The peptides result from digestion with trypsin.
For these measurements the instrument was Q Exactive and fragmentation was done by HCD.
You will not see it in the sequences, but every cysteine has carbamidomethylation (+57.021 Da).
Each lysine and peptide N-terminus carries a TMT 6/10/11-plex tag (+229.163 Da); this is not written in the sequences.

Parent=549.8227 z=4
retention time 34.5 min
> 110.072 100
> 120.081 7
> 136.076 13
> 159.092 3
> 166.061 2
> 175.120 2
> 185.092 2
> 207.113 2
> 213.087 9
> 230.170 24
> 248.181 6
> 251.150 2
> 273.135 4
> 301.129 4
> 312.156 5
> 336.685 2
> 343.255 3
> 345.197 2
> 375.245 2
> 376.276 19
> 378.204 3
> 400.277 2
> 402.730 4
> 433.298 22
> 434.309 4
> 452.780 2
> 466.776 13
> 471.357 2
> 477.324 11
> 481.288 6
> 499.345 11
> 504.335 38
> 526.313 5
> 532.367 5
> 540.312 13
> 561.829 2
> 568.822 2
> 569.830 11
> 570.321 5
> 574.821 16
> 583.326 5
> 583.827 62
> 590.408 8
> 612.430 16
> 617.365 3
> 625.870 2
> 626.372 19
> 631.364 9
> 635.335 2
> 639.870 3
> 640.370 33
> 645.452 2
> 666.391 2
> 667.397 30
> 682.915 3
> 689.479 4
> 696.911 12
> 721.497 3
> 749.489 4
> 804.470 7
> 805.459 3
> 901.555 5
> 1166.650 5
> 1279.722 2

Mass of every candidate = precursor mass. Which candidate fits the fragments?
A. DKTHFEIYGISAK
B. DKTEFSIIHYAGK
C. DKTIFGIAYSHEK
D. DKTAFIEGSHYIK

B fits best. Looking at matched b and y ions, we get 2 for A, 13 for B, 2 for C and 2 for D.

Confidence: 99%
Annotation: 376.276 -> y1, 433.298 -> y2, 504.335 -> y3, 667.397 -> y4, 402.730 -> y5 2+, 345.197 -> b1, 466.776 -> b4 2+, 540.312 -> b5 2+, 1166.650 -> b6, 583.827 -> b6 2+, 1279.722 -> b7, 640.370 -> b7 2+, 696.911 -> b8 2+, 574.821 -> b6-H2O 2+, 631.364 -> b7-H2O 2+, 251.150 -> internal IH, 273.135 -> internal HY-CO, 301.129 -> internal HY, 110.072 -> Imm-H, 120.081 -> Imm-F, 136.076 -> Imm-Y, 230.170 -> intact tag
Another precursor seems to contribute: LGVLHPDVITK [z=3] - 400.277 -> b2, 477.324 -> y2, 499.345 -> b3, 590.408 -> y3, 612.430 -> b4, 689.479 -> y4, 749.489 -> b5, 901.555 -> y6